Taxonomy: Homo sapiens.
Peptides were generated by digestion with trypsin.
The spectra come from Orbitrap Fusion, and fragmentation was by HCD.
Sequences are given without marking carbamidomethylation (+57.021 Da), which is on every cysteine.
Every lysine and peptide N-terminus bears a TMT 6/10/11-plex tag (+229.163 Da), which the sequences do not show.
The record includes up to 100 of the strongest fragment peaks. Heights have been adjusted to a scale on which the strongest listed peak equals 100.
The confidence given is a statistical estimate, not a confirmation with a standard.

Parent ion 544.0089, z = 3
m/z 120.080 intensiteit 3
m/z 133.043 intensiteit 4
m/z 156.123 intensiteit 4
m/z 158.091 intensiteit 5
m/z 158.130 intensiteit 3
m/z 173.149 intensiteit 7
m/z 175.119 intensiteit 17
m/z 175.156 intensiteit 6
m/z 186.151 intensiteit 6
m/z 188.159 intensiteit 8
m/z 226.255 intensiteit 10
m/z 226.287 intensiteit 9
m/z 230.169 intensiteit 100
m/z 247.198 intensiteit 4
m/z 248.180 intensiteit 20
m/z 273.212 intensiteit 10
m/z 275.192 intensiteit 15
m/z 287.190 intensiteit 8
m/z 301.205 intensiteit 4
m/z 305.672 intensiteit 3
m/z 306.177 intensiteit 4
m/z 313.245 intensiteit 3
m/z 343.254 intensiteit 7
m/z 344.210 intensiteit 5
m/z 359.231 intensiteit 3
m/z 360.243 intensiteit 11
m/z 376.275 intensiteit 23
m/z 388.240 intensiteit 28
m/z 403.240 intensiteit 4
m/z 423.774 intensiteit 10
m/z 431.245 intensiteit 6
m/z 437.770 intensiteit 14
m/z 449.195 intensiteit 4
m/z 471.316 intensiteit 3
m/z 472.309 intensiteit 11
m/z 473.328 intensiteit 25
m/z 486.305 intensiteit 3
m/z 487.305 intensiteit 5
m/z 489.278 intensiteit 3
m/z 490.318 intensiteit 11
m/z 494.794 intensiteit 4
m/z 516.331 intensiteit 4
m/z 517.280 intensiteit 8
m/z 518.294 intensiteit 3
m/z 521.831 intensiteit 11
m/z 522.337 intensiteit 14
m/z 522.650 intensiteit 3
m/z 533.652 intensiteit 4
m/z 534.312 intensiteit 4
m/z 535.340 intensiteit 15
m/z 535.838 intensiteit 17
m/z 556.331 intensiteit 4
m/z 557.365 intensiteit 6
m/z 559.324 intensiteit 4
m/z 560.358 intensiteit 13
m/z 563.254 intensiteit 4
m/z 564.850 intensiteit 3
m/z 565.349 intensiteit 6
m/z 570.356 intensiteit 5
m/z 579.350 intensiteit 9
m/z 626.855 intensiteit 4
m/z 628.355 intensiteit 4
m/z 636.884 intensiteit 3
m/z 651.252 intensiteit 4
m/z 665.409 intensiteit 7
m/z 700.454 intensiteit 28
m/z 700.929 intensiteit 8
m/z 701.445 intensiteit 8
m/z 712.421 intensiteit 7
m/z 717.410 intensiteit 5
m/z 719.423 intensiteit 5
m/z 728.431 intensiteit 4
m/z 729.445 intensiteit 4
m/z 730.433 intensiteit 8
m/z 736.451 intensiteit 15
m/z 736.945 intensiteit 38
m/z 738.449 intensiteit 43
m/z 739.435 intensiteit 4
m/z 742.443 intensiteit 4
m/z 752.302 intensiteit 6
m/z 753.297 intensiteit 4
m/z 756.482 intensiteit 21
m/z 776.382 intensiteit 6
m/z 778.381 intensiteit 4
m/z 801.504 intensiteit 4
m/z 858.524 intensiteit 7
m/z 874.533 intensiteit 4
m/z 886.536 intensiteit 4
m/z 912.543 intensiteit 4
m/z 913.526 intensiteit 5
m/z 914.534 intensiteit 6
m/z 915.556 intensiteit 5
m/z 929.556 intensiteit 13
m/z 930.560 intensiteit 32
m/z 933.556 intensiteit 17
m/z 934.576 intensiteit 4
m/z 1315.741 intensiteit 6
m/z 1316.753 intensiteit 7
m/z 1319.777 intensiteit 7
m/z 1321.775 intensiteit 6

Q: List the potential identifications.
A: ASEKPVSPK
Assignment confidence: 0.99

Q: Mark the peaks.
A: 376.275 [y1]; 473.328 [y2]; 560.358 [y3]; 756.482 [y5]; 557.365 [y6++]; 665.409 [y8++]; 301.205 [b1]; 388.240 [b2]; 517.280 [b3]; 874.533 [b4]; 437.770 [b4++]; 486.305 [b5++]; 535.838 [b6++]; 579.350 [b7++]; 273.212 [a1]; 360.243 [a2]; 489.278 [a3]; 230.169 [tag ion]

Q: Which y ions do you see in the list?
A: y1, y2, y3, y5, y6 and y8.